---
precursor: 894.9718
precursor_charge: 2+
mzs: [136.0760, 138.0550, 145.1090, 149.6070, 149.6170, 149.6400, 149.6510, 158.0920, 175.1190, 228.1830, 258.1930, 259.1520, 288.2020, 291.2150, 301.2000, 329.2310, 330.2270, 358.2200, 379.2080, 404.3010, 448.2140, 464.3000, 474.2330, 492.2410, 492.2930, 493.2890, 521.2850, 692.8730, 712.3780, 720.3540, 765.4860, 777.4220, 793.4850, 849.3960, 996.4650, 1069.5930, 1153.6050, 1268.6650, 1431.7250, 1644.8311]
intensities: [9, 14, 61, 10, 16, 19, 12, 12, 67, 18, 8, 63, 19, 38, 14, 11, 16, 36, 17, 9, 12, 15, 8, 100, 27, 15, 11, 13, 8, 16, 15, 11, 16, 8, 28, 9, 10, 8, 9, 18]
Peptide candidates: {"[+144.1021]-NVYK[+144.1021]FELDTSER": "99%"}
Mods: an iTRAQ 4-plex tag on the N-terminus and an iTRAQ 4-plex tag on K4
Elemental formula: C74[13C]6H125N19[15N]2O25
Monoisotopic mass: 1787.9297 Da
Mass error: -0.4 ppm
Matched intensity: 63%
Protein's organism: Mus musculus
Precursor neutral mass: 1787.929 Da
Order not fixed by the main ion series: L7-D8, T9-E11
Identified fragments: 492.2410 = y_4, 175.1190 = y_1, 259.1520 = b_1, 145.1090 = cleaved tag, 358.2200 = b_2, 996.4650 = y_8, 793.4850 = b_4, 330.2270 = a_2, 720.3540 = y_6, 765.4860 = a_4, 493.2890 = a_3, 158.0920 = y_1-NH3, 521.2850 = b_3, 1069.5930 = b_6, 1431.7250 = y_10, 136.0760 = imm Y, 849.3960 = y_7, 474.2330 = y_4-H2O, 712.3780 = internal-YK[+144.1021]FE, 1268.6650 = y_9

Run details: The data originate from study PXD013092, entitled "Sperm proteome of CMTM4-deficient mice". The analysed material came from Mus musculus. Recorded for this sample: material: sperm; itraq mix: Cmtm4 knockout and wild type. The protease used was trypsin. The mass spectrometer used for acquisition was Q Exactive.